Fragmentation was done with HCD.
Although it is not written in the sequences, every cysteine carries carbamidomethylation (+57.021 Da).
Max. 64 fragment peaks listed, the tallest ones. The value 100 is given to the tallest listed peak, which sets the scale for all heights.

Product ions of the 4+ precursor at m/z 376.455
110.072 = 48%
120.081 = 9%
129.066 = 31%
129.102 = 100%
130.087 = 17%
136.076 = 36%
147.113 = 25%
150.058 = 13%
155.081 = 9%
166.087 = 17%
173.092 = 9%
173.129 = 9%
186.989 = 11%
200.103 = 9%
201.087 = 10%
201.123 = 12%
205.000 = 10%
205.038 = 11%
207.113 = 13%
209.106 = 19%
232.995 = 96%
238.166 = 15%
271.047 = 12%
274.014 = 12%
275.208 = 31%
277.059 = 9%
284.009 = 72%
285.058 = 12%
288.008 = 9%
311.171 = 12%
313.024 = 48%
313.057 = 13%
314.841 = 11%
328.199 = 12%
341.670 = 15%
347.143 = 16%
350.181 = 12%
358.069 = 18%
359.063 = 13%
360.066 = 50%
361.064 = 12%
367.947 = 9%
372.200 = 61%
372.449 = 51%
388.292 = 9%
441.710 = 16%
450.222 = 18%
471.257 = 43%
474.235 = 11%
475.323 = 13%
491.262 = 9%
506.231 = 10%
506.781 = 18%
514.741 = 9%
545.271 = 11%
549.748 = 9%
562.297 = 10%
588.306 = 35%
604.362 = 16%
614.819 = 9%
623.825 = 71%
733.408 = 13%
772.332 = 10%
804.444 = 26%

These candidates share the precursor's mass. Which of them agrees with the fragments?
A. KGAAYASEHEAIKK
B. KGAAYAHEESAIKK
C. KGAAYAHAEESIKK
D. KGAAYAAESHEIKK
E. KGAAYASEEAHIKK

Choose C, KGAAYAHAEESIKK. Match counts for b and y ions: 10 for A, 12 for B, 17 for C, 10 for D and 10 for E.

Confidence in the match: very strong
Labelled peaks: imm. H = 110.072, b3-H2O²⁺ = 120.081, GA internal = 129.066, y1-H2O = 129.102, y1-NH3 = 130.087, imm. Y = 136.076, y1 = 147.113, AE-CO internal = 173.092, SI-CO internal = 173.129, GAA internal = 200.103, AE internal = 201.087, SI internal = 201.123, y4²⁺ = 238.166, y2 = 275.208, b4-NH3 = 311.171, b4 = 328.199, b7-NH3²⁺ = 341.670, b7²⁺ = 350.181, precursor-NH3⁴⁺ = 372.200, precursor-NH3⁴⁺ iso1 = 372.449, y3 = 388.292, b9-NH3²⁺ = 441.710, b9²⁺ = 450.222, y8²⁺ = 471.257, b5-NH3 = 474.235, y4 = 475.323, b5 = 491.262, b10-NH3²⁺ = 506.231, b10²⁺ = 514.741, b6-NH3 = 545.271, b11-NH3²⁺ = 549.748, b6 = 562.297, y10²⁺ = 588.306, y5 = 604.362, y11-H2O²⁺ = 614.819, y11²⁺ = 623.825, y6 = 733.408, y7 = 804.444